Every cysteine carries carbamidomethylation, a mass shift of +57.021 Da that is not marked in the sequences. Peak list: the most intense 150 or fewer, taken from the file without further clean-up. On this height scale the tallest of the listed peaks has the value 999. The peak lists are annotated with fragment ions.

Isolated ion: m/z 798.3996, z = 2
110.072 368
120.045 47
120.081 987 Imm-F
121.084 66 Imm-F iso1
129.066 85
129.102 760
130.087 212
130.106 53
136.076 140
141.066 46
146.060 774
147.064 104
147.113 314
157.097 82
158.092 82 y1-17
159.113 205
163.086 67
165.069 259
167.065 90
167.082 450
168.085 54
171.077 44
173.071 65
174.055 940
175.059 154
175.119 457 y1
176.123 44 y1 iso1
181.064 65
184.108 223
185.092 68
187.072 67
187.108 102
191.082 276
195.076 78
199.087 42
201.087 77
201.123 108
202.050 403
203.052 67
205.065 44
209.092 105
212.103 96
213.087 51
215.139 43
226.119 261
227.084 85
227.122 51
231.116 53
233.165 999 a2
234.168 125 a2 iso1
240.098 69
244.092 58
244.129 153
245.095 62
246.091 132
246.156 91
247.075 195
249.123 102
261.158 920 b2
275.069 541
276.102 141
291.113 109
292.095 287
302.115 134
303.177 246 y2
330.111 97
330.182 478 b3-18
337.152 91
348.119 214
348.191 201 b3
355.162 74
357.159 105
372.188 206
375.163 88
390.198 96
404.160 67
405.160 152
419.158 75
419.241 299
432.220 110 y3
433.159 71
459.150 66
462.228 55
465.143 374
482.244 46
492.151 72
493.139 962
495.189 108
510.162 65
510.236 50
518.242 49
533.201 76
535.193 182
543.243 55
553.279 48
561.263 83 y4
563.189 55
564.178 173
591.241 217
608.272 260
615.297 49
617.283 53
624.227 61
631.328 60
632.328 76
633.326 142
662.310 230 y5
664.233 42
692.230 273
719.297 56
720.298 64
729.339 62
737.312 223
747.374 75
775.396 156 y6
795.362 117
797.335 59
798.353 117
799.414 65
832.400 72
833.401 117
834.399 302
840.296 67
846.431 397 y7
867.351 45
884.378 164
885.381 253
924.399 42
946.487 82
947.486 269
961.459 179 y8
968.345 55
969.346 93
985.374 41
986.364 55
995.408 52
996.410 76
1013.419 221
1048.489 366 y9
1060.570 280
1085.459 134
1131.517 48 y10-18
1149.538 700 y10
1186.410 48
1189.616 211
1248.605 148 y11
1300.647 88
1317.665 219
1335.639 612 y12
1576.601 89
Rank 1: FISVTSDALTEEQR
P(correct): 99%
Alternatives: n/a
Mods: none; Elemental formula: C68H110N18O26; Precursor error: +0.5 ppm; Cleavages seen: 12 of 13; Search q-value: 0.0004; Observed mass: 1594.785 Da

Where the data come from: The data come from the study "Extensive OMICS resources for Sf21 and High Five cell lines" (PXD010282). The study covers Spodoptera frugiperda and Trichoplusia ni. enzyme=trypsin. The software merged each recognised isotope cluster into one peak at charge 1.